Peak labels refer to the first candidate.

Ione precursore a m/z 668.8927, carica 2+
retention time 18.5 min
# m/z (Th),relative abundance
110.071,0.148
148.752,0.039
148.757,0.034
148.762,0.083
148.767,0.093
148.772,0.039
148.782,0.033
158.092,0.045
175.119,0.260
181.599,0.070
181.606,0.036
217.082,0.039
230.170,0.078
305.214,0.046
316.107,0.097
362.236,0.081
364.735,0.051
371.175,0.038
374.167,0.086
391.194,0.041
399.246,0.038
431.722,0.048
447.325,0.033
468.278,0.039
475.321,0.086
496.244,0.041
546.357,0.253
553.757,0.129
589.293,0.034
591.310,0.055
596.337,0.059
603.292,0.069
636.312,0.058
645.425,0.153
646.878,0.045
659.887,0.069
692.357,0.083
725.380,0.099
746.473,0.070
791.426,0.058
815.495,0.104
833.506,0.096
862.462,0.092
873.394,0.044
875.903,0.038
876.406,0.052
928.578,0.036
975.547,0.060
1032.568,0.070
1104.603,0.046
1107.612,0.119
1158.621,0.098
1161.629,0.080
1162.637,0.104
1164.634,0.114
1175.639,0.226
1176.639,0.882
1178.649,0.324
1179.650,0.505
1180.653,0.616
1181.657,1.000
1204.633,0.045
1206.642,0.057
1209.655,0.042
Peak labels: 175.119 y1; 391.194 y3; 591.310 y5; 692.357 y6; 791.426 y7; 862.462 y8; 975.547 y9; 362.236 b1; 475.321 b2; 546.357 b3; 645.425 b4; 746.473 b5; 833.506 b6; 158.092 y1-NH3; 374.167 y3-NH3; 815.495 b6-H2O; 928.578 b7-H2O; 447.325 a2; 659.887 precursor-H2O++; 305.214 cleaved tag
Assignment: [+304.2071]-GLAVTSISER (0.99)
Formula: C51[13C]7H102N14[15N]2O19
Monoisotopic mass: 1335.7683 Da
Mass error: +1.9 ppm
Share of listed intensity explained: 23%
Bond coverage: 8 of 9
Protein's organism: Mus musculus

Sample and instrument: Sample species: Mus musculus. Conditions of this sample: multiplex: pooled TMTpro-16plex channels of mixed experimental conditions. The digestion used trypsin. Acquisition details: instrument Orbitrap Eclipse, fragmentation HCD.